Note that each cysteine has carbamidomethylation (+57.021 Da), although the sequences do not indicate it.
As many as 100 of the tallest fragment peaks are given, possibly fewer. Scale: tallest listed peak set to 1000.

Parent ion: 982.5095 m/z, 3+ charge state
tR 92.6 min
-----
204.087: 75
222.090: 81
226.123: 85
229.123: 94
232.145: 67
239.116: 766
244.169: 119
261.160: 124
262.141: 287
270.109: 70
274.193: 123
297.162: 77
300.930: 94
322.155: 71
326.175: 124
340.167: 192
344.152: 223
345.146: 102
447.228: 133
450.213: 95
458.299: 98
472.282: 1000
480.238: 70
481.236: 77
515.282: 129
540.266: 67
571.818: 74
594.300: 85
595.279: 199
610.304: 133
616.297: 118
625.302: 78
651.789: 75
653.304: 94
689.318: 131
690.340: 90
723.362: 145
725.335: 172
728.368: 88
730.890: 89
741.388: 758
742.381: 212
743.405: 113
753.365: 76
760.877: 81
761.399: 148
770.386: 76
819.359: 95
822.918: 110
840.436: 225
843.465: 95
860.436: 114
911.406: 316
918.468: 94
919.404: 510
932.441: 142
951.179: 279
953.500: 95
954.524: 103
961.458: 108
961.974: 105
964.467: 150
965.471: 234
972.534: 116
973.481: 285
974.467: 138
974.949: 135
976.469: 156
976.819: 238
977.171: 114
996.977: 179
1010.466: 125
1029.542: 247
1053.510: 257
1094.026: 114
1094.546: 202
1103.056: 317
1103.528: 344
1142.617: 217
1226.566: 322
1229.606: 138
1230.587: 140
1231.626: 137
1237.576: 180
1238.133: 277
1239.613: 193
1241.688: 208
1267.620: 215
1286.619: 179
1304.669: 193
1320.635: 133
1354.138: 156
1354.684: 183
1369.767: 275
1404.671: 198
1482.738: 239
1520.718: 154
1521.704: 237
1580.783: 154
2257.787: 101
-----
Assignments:
mz,ion
262.141,y2 +DK
472.282,y4 +PL
741.388,y7 +PGD
840.436,y8 +V
1239.613,y22(2+)
239.116,b2 +TH
340.167,b3 +T
653.304,b6 +QGQ
1404.671,b13
996.977,b17(2+)
1053.510,b18(2+) +I
1103.056,b19(2+) +V
723.362,y7-H2O
1029.542,y18-NH3(2+)
322.155,b3-H2O
450.213,b4-H2O
1094.026,b19-H2O(2+)
1094.546,b19-NH3(2+)
625.302,a6
976.819,parent-NH3(3+)
270.109,int(PGD)
Suggested sequence: THTQGQAFSLSVFHHWQIVPGDPLDK (0.90)
Mass error: +15.1 ppm; Share of listed intensity explained: 33%; Bond coverage: 10 of 25; Protein's organism: Homo sapiens; Order not shown by the fragments: T1-H2, G5-Q6, A7-F13, H14-Q17, P20-D22, P23-L24, D25-K26

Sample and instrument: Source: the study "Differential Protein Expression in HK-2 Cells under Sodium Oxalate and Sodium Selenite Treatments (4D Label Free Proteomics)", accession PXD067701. Biological source: Homo sapiens. Conditions of this sample: strain: HK-2; material: cells. Proteolysis was carried out with trypsin. Spectra from Q Exactive, fragmentation method HCD.